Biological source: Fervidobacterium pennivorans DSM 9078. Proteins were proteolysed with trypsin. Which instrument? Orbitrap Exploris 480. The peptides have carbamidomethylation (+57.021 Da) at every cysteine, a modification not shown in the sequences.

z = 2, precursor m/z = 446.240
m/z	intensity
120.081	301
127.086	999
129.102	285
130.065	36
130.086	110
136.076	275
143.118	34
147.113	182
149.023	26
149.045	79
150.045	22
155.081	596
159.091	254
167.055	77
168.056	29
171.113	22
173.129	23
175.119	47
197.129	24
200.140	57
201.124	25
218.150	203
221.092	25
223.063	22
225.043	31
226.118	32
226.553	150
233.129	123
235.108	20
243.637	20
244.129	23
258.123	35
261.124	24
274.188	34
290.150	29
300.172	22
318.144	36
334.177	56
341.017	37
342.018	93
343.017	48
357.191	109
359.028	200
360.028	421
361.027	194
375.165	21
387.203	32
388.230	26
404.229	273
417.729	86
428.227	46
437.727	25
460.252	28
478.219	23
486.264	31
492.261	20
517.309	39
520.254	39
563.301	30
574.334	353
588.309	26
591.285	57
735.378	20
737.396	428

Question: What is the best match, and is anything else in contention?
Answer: GPYGIWAK
Probability: 99%

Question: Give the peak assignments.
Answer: 147.113 = y1; 218.150 = y2; 404.229 = y3; 517.309 = y4; 574.334 = y5; 737.396 = y6; 417.729 = y7²⁺; 155.081 = b2; 318.144 = b3; 375.165 = b4; 129.102 = y1-H2O; 130.086 = y1-NH3; 200.140 = y2-H2O; 201.124 = y2-NH3; 387.203 = y3-NH3; 127.086 = a2; 290.150 = a3; 437.727 = precursor-NH3²⁺; 143.118 = int. GI-CO; 171.113 = int. GI; 221.092 = int. YG; 233.129 = int. PY-CO; 258.123 = int. WA; 261.124 = int. PY; 300.172 = int. IW; 334.177 = int. YGI; 357.191 = int. GIW; 428.227 = int. GIWA; 520.254 = int. YGIW; 136.076 = imm. Y; 159.091 = imm. W

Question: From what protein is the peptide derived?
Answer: Uncharacterized protein (Ferpe_0022, H9U9J2), residues 397 to 404.

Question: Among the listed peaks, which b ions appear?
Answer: b2, b3 and b4.

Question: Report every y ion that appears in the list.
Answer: y1, y2, y3, y4, y5, y6 and y7.